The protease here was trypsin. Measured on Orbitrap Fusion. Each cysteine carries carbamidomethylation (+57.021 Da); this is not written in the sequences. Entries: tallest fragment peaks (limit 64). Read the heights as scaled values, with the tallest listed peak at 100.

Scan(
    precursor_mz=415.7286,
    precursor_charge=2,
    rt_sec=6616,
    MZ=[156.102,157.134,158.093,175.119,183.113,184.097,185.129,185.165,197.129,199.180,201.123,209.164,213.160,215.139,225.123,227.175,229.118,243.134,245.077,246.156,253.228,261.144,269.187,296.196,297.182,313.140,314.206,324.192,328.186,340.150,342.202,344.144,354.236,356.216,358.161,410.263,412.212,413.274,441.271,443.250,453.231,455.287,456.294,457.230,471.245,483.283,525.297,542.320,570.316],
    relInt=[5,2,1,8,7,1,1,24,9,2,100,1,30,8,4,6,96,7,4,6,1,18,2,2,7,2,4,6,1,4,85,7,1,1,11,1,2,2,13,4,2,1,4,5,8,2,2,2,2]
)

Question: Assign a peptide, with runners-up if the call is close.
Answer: DLLVELE
Confidence in the match: 0.90

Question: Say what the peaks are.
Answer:
m/z 201.12: a2
m/z 229.12: b2
m/z 342.20: b3
m/z 213.16: int LV
m/z 185.17: int LV-CO
m/z 261.14: y2
m/z 441.27: b4
m/z 471.25: y4-H2O
m/z 243.13: y2-H2O
m/z 227.18: int LL
m/z 324.19: b3-H2O
m/z 314.21: a3
m/z 542.32: a5
m/z 199.18: int LL-CO
m/z 413.27: a4
m/z 570.32: b5
m/z 455.29: int LLVE

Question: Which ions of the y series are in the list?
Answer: y2.

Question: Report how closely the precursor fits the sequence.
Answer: A theoretical m/z of 415.7289 puts the error at -0.8 ppm.

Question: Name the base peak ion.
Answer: The peak at m/z 201.123 is assigned to a2, which represents the first 2 residues (DL), charge 1+, minus CO.